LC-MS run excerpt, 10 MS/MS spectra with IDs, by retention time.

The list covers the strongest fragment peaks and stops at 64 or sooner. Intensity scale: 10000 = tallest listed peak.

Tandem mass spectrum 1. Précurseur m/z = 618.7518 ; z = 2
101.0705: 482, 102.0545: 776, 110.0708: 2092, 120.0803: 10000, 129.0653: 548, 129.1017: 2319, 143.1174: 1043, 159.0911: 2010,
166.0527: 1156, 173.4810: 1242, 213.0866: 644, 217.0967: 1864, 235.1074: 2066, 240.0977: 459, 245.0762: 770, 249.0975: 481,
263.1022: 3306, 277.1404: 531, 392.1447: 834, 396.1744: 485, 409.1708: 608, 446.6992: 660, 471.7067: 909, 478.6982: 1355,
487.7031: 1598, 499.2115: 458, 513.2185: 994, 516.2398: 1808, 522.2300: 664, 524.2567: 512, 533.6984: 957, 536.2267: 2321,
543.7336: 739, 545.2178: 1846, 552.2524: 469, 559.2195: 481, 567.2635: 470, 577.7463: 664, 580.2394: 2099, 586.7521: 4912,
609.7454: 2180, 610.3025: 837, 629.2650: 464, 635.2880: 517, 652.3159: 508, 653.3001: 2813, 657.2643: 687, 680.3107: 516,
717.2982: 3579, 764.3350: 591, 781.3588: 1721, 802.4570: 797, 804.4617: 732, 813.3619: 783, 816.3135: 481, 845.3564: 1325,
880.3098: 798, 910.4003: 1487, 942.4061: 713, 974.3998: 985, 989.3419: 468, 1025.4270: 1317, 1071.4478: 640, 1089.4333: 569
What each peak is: 166.0527 = y1 +M(ox), 580.2394 = y4 +REE, 717.2982 = y5 +H, 845.3564 = y6 +Q, 974.3998 = y7 +E, 487.7031 = y7^2, 1089.4333 = y8 +D, 545.2178 = y8^2, 263.1022 = b2 +FD, 392.1447 = b3 +E, 657.2643 = b5 +QH, 813.3619 = b6 +R, 942.4061 = b7 +E, 471.7067 = b7^2, 1071.4478 = b8 +E, 536.2267 = b8^2, 516.2398 = y4-CH4SO, 653.3001 = y5-CH4SO, 781.3588 = y6-CH4SO, 910.4003 = y7-CH4SO, 478.6982 = y7-H2O^2, 1025.4270 = y8-CH4SO, 513.2185 = y8-CH4SO^2, 235.1074 = a2, 629.2650 = a5, 586.7521 = precursor-CH4SO^2, 609.7454 = precursor-H2O^2, 245.0762 = DE internal, 552.2524 = HREE internal, 101.0705 = imm(Q), 102.0545 = imm(E), 110.0708 = imm(H), 120.0803 = imm(F)
Peptide: FDEQHREEM(ox) 0.99

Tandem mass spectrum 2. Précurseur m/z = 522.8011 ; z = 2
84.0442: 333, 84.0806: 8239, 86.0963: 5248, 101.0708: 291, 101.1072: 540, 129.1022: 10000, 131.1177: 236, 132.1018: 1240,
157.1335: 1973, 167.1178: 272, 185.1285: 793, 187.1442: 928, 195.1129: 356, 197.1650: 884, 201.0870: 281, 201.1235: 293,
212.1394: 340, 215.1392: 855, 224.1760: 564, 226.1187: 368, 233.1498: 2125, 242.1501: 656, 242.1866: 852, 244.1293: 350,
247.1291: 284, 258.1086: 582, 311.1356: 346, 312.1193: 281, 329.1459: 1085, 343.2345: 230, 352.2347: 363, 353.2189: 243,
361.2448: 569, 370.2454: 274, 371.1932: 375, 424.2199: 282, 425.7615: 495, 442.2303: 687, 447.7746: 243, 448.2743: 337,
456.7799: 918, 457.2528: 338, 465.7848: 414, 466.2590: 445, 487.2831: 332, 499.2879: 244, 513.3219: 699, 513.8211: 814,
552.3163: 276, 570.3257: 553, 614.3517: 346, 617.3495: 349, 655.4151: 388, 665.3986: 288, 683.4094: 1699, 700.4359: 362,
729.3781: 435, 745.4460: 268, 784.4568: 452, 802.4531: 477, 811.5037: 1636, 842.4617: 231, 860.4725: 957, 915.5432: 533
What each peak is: 132.1018 = y1 +I, 247.1291 = y2 +D, 617.3495 = y5 +KLE, 745.4460 = y6 +K, 860.4725 = y7 +D, 487.2831 = y8^2 +L, 185.1285 = b2 +AL, 457.2528 = b8^2, 842.4617 = y7-H2O, 167.1178 = b2-H2O, 157.1335 = a2, 84.0442 = imm(E-H2O), 84.0806 = imm(K-NH3), 86.0963 = imm(L/I), 101.1072 = imm(K)
Peptide: ALDKKLEDI 0.95
Likely co-fragmented peptide: KLQEALKTI (2+), giving 233.1498 = y2, 242.1866 = b2, 361.2448 = y3, 370.2454 = b3, 499.2879 = b4, 570.3257 = b5, 683.4094 = b6, 811.5037 = b7

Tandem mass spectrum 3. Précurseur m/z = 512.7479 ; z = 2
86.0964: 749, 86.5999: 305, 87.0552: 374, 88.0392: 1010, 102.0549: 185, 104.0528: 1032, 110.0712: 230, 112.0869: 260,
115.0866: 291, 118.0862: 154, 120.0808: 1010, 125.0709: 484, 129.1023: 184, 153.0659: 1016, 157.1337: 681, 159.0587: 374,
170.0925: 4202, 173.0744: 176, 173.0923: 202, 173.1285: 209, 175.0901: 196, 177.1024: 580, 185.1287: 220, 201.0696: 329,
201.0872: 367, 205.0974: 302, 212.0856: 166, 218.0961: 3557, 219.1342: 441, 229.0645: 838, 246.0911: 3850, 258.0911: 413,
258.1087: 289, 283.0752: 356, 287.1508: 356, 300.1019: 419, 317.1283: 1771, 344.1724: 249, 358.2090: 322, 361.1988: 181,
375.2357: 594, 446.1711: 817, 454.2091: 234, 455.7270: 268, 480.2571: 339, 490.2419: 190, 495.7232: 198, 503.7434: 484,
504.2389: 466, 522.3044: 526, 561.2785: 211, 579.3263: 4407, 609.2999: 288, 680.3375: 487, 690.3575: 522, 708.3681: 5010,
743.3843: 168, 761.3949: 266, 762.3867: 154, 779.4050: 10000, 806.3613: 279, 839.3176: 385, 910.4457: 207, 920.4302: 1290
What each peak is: 118.0862 = y1 +V, 219.1342 = y2 +T, 375.2357 = y3 +R, 522.3044 = y4 +F, 579.3263 = y5 +G, 708.3681 = y6 +E, 779.4050 = y7 +A, 910.4457 = y8 +M, 455.7270 = y8^2, 246.0911 = b2 +NM, 317.1283 = b3 +A, 446.1711 = b4 +E, 806.3613 = b7 +GFR, 454.2091 = b8^2 +T, 358.2090 = y3-NH3, 690.3575 = y6-H2O, 761.3949 = y7-H2O, 762.3867 = y7-NH3, 229.0645 = b2-NH3, 300.1019 = b3-NH3, 87.0552 = a1, 218.0961 = a2, 503.7434 = precursor-H2O^2, 504.2389 = precursor-NH3^2, 173.0923 = AE-CO internal, 177.1024 = GF-CO internal, 201.0872 = AE internal, 205.0974 = GF internal, 258.1087 = AEG internal, 361.1988 = GFR internal, 490.2419 = EGFR internal, 102.0549 = imm(E), 104.0528 = imm(M), 112.0869 = imm(R-NH3), 120.0808 = imm(F)
Peptide: NMAEGFRTV 0.99

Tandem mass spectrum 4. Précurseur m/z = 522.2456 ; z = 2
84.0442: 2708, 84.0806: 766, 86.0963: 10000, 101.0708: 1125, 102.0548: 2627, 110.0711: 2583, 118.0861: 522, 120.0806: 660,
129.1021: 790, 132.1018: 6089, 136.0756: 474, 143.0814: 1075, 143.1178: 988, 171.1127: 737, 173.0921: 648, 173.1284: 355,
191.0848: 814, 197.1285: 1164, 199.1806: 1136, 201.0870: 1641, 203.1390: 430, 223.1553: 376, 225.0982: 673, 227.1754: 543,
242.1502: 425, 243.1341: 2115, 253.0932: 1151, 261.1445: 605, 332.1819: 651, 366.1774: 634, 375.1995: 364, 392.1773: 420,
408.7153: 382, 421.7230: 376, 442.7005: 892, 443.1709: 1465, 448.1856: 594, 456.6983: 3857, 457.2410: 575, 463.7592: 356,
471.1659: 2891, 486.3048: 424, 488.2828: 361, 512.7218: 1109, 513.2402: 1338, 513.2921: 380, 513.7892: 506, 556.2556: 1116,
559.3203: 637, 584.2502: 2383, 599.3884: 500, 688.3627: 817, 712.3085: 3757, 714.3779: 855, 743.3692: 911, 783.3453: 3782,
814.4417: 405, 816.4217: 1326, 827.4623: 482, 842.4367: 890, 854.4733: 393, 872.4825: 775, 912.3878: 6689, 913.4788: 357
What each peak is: 132.1018 = y1 +L, 261.1445 = y2 +E, 332.1819 = y3 +A, 471.1659 = b4, 584.2502 = b5 +I, 712.3085 = b6 +Q, 783.3453 = b7 +A, 392.1773 = b7^2, 912.3878 = b8 +E, 456.6983 = b8^2, 243.1341 = y2-H2O, 448.1856 = b8-NH3^2, 191.0848 = a2, 443.1709 = a4, 556.2556 = a5, 513.2402 = precursor-H2O^2, 173.0921 = AE-CO internal, 201.0870 = AE internal, 225.0982 = DH-CO internal, 242.1502 = IQ internal, 253.0932 = DH internal, 366.1774 = DHI internal, 84.0442 = imm(E-H2O), 86.0963 = imm(L/I), 101.0708 = imm(Q), 102.0548 = imm(E), 110.0711 = imm(H)
Peptide: SMDHIQAEL 0.98

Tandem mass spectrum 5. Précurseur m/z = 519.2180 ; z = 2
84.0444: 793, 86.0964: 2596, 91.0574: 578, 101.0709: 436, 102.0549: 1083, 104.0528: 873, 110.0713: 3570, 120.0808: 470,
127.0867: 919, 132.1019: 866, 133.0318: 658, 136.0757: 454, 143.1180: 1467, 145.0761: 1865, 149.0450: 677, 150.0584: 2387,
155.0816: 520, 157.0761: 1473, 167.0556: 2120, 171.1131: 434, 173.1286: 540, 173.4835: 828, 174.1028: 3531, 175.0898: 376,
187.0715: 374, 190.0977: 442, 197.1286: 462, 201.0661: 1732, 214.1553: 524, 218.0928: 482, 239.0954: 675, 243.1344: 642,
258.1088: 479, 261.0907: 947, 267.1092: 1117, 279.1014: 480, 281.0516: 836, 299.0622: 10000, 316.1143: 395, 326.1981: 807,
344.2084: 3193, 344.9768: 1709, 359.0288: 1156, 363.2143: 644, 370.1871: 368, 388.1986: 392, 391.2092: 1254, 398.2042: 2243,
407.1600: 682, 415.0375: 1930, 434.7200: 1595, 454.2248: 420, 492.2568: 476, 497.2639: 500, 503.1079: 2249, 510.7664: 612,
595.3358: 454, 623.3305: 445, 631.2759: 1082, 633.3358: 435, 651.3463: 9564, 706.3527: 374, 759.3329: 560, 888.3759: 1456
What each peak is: 150.0584 = y1 +M, 279.1014 = y2 +E, 407.1600 = y4 +GA, 631.2759 = b6, 759.3329 = b8 +GA, 888.3759 = b9 +E, 261.0907 = y2-H2O, 175.0898 = a2, 84.0444 = imm(E-H2O), 86.0964 = imm(L/I), 102.0549 = imm(E), 104.0528 = imm(M)
Peptide: AMGEEIGAEM 0.90

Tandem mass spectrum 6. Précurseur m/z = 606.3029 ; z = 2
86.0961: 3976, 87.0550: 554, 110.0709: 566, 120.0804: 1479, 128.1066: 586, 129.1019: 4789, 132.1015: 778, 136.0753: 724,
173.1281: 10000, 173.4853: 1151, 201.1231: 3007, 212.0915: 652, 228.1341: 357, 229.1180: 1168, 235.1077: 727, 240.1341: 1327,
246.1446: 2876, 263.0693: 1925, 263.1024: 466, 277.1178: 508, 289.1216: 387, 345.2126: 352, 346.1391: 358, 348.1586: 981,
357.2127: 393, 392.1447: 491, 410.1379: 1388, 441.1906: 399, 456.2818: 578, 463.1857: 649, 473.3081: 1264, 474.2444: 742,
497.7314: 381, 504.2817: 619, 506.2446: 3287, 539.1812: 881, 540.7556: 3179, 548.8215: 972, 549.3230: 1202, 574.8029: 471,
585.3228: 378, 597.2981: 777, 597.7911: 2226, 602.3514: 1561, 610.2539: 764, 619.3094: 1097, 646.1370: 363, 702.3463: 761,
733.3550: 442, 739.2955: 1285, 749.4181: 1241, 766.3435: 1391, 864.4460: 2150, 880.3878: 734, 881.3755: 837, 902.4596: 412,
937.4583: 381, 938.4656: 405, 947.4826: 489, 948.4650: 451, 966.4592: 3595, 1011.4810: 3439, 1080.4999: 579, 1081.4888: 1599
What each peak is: 132.1015 = y1 +L, 246.1446 = y2 +N, 345.2126 = y3 +V, 473.3081 = y4 +K, 602.3514 = y5 +E, 749.4181 = y6 +F, 864.4460 = y7 +D, 1011.4810 = y8 +M(ox), 506.2446 = y8^2, 201.1231 = b2 +SI, 348.1586 = b3 +M(ox), 463.1857 = b4 +D, 610.2539 = b5 +F, 739.2955 = b6 +E, 966.4592 = b8 +KV, 1080.4999 = b9 +N, 540.7556 = b9^2, 228.1341 = y2-H2O, 229.1180 = y2-NH3, 456.2818 = y4-NH3, 585.3228 = y5-NH3, 947.4826 = y8-CH4SO, 474.2444 = y8-CH4SO^2, 497.7314 = y8-NH3^2, 902.4596 = b8-CH4SO, 173.1281 = a2, 938.4656 = a8, 597.2981 = precursor-H2O^2, 597.7911 = precursor-NH3^2, 235.1077 = DF-CO internal, 263.0693 = M(ox)D internal, 263.1024 = DF internal, 277.1178 = FE internal, 357.2127 = EKV internal, 392.1447 = DFE internal, 410.1379 = M(ox)DF internal, 504.2817 = FEKV internal, 539.1812 = M(ox)DFE internal, 86.0961 = imm(L/I), 87.0550 = imm(N), 120.0804 = imm(F)
Peptide: SIM(ox)DFEKVNL 0.99

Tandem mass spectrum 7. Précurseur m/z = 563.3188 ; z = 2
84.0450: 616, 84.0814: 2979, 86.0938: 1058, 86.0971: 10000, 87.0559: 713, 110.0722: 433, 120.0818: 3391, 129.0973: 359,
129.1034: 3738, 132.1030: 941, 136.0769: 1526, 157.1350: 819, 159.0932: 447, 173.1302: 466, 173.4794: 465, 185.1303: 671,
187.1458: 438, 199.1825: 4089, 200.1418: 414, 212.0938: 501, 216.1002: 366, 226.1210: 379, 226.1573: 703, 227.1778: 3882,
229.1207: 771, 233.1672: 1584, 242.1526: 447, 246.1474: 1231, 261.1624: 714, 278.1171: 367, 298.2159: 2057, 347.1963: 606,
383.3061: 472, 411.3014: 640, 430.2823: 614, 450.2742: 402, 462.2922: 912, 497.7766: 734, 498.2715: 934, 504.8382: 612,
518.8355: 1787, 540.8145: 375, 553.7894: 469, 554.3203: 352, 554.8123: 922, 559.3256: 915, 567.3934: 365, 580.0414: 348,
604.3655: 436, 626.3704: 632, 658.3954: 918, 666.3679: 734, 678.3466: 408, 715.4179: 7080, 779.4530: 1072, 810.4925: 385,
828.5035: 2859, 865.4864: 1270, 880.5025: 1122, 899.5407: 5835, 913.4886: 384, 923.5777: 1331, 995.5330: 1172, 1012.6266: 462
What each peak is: 132.1030 = y1 +L, 246.1474 = y2 +N, 347.1963 = y3 +T, 865.4864 = y7, 261.1624 = b2 +FL, 666.3679 = b5 +KNY, 779.4530 = b6 +L, 880.5025 = b7 +T, 497.7766 = b8^2 +N, 229.1207 = y2-NH3, 233.1672 = a2, 554.3203 = precursor-H2O^2, 554.8123 = precursor-NH3^2, 84.0814 = imm(K-NH3), 86.0971 = imm(L/I), 87.0559 = imm(N), 120.0818 = imm(F), 136.0769 = imm(Y)
Peptide: FLKNYLTNL 0.99
Likely co-fragmented peptide: LLALGVERALA (2+), giving 227.1778 = b2, 298.2159 = b3, 411.3014 = b4, 430.2823 = y4, 559.3256 = y5, 567.3934 = b6, 658.3954 = y6, 715.4179 = y7, 828.5035 = y8, 899.5407 = y9, 923.5777 = b9, 1012.6266 = y10

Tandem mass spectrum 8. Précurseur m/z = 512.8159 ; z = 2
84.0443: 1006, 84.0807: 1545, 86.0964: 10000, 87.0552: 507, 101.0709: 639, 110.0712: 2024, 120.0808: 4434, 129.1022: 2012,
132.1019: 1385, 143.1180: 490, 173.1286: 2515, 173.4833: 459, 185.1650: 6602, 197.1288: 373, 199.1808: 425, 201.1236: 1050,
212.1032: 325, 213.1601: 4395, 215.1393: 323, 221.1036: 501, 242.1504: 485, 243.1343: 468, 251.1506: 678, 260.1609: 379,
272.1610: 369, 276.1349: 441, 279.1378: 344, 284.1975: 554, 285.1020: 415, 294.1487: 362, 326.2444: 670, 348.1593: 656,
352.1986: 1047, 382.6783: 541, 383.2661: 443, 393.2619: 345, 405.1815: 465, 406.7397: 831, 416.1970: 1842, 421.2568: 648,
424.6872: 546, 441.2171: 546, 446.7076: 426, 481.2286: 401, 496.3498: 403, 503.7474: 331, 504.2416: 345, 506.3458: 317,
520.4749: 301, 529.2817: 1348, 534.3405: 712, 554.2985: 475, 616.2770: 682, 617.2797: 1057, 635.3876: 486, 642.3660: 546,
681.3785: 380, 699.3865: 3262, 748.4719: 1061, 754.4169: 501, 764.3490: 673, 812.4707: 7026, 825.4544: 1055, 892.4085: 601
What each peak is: 132.1019 = y1 +L, 279.1378 = y2 +M(ox), 416.1970 = y3 +H, 529.2817 = y4 +I, 642.3660 = y5 +I, 699.3865 = y6 +G, 812.4707 = y7 +L, 406.7397 = y7^2, 213.1601 = b2 +VI, 326.2444 = b3 +L, 383.2661 = b4 +G, 496.3498 = b5 +I, 215.1393 = y2-CH4SO, 352.1986 = y3-CH4SO, 635.3876 = y6-CH4SO, 748.4719 = y7-CH4SO, 185.1650 = a2, 251.1506 = IH internal, 284.1975 = ILG internal, 285.1020 = HM(ox) internal, 421.2568 = GIIH internal, 86.0964 = imm(L/I), 110.0712 = imm(H)
Peptide: VILGIIHM(ox)L 0.99

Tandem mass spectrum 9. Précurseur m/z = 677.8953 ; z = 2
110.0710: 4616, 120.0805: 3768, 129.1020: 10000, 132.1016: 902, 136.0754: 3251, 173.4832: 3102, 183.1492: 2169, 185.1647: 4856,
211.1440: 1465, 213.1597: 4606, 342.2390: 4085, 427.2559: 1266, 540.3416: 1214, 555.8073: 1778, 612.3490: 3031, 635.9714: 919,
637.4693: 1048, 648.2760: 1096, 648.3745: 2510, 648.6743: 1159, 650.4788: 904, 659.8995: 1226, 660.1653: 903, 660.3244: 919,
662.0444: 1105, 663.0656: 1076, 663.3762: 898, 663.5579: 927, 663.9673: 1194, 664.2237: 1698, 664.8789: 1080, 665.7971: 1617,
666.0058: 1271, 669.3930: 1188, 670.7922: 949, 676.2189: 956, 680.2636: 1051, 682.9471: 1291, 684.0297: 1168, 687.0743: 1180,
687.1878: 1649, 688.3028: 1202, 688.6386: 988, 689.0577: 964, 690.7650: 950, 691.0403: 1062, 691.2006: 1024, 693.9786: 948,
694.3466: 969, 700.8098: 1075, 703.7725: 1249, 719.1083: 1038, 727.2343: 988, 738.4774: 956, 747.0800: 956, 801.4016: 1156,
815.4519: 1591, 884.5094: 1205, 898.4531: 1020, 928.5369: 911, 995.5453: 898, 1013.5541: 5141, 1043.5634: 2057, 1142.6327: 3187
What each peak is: 132.1016 = y1 +I, 342.2390 = y3 +PL, 815.4519 = y7, 928.5369 = y8 +I, 1043.5634 = y9 +D, 1142.6327 = y10 +V, 213.1597 = b2 +VL, 427.2559 = b4 +VD, 540.3416 = b5 +I, 884.5094 = b8 +KDT, 1013.5541 = b9 +E, 555.8073 = b10^2 +P, 612.3490 = b11^2 +L, 995.5453 = b9-H2O, 185.1647 = a2
Peptide: VLVDIKDTEPLI 0.99

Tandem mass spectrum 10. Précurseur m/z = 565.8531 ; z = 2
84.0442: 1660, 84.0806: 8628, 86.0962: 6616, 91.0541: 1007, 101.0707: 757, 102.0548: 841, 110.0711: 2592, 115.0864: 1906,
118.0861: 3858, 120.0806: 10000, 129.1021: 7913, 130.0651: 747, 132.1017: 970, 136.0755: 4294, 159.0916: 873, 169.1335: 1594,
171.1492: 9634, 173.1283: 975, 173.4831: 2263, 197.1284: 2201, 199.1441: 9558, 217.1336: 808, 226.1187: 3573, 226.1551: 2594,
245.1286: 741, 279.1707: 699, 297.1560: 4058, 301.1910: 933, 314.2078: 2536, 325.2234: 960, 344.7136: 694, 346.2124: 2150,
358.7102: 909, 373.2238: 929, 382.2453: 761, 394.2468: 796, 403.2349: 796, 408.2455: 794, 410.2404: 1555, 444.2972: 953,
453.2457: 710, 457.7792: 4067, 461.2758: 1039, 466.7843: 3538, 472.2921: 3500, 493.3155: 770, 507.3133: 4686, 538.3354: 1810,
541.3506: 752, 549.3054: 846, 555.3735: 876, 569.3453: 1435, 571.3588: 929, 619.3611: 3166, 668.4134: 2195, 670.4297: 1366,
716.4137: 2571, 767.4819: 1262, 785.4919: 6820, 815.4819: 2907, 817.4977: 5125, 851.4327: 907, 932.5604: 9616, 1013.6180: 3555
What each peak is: 118.0861 = y1 +V, 314.2078 = y3 +PV, 461.2758 = y4 +F, 785.4919 = y7 +PKV, 932.5604 = y8 +F, 466.7843 = y8^2, 199.1441 = b2 +VV, 346.2124 = b3 +F, 571.3588 = b5 +PK, 670.4297 = b6 +V, 817.4977 = b7 +F, 457.7792 = b8^2 +P, 1013.6180 = b9 +V, 507.3133 = b9^2, 171.1492 = a2, 169.1335 = PV-CO internal, 197.1284 = PV internal, 217.1336 = FP-CO internal, 226.1551 = PK internal, 245.1286 = FP internal, 325.2234 = PKV internal, 373.2238 = FPK internal, 472.2921 = VFPK internal, 569.3453 = PKVFP internal, 668.4134 = PKVFPV internal, 84.0806 = imm(K-NH3), 120.0806 = imm(F)
Peptide: VVFPKVFPVV 0.99

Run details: Source organism: Homo sapiens. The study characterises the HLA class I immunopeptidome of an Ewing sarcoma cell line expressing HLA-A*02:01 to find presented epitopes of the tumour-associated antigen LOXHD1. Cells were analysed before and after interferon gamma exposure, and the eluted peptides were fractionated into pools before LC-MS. No digest: the peptides were measured without adding a protease. Acquisition: HCD on Orbitrap Fusion.